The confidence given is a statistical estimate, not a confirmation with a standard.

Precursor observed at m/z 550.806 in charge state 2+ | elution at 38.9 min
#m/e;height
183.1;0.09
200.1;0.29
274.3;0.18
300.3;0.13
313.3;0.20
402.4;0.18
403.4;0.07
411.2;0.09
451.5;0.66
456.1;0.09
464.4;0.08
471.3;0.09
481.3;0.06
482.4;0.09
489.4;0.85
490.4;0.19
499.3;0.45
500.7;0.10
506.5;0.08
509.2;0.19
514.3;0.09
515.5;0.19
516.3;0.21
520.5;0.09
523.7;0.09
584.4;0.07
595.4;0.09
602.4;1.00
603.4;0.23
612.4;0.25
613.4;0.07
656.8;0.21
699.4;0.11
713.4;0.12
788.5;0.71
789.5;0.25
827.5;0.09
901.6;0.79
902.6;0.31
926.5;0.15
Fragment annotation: [(183.1, "b2-NH3"), (200.1, "b2"), (274.3, "y2"), (313.3, "b3"), (402.4, "y3"), (403.4, "y3 iso1"), (451.5, "y7++"), (471.3, "y4-H2O or a4"), (481.3, "b4-H2O"), (489.4, "y4"), (490.4, "y4 iso1"), (499.3, "b4"), (506.5, "y8-H2O++"), (515.5, "y8++"), (595.4, "b5-NH3"), (602.4, "y5"), (603.4, "y5 iso1"), (612.4, "b5"), (613.4, "b5 iso1"), (699.4, "b6"), (788.5, "y6"), (789.5, "y6 iso1"), (827.5, "b7"), (901.6, "y7"), (902.6, "y7 iso1"), (926.5, "b8")]
Suggested sequence: AQLE[+57.0215]LSQVR 0.90
PTMs: carbamidomethylation on E4; Chemical formula: C46H81N15O16; Theoretical neutral mass: 1099.5986 Da; Explained intensity: 82%; Bond coverage: 8 of 8

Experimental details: Sample source (organism): Drosophila melanogaster. Sample details: material: brain (adult neurons); genotype: elavGS-driven polyPR (90-100 repeats) with GSTAP tag; treatment: bait: polyPR; extract: tandem affinity purification (GSTAP). Proteolysis was carried out with trypsin. These are CID spectra acquired on LTQ Orbitrap Velos. Fragment tolerance: 0.5 m/z.